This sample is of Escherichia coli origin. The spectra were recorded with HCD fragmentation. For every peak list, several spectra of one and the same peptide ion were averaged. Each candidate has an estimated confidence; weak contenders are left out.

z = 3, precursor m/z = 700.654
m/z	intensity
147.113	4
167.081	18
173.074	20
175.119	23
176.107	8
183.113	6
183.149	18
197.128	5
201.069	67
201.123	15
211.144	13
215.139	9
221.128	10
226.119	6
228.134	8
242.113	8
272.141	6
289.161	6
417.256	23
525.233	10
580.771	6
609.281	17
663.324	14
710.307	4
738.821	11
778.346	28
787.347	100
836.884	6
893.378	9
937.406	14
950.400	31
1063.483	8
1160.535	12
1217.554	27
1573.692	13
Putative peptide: AGVPCVPGSDGPLGDDMDKNR
Confidence in the match: high
Not ruled out: none close
Modifications: none
Molecular formula: C85H138N26O32S2
Share of listed intensity explained: 82%
Source protein: Biotin carboxylase (accC, P24182)
Position in protein: 126-146
Residues the ladder does not order: A1-V3, P4-C5, S9-D10, M17-D18
Peak labels: y15^2 (787.35), internal PC (201.07), y8 (950.40), y6 (778.35), y11 (1217.55), y3 (417.26), y1 (175.12), internal PC-28 (173.07), internal PL-28 (183.15), y11^2 (609.28), y5 (663.32), internal PL (211.14), y15 (1573.69), y10 (1160.54), y14^2 (738.82), y7 (893.38), b3 (228.13), internal PGS (242.11), y9 (1063.48), y16^2 (836.88), y10^2 (580.77), y2 (289.16), internal VP (197.13), y13^2 (710.31)